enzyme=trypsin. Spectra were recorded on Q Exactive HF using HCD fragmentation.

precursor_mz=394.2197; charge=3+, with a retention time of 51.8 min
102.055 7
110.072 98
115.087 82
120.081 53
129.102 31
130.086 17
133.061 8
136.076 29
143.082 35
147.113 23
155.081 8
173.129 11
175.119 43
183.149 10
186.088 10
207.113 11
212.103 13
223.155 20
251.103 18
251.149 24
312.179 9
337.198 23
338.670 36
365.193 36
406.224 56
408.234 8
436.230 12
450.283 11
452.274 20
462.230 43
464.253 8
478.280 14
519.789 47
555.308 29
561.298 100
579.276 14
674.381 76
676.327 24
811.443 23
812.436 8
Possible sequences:
  AAGGLHIVGTER 0.99
Modified residues: none
Theoretical neutral mass: 1179.6360 Da
Bond coverage: 7 of 11
Order not shown by the fragments: G3-L5, G9-E11
Peak labels: E immonium = 102.055, H immonium = 110.072, a2+ = 115.087, b2+ = 143.082, y1+ = 175.119, internal AGG = 186.088, internal LH-CO = 223.155, internal LH = 251.149, internal GGLH = 365.193, y7++ = 406.224, y4+ = 462.230, y10++ = 519.789, y11++ = 555.308, y5+ = 561.298, y6+ = 674.381, y7+ = 811.443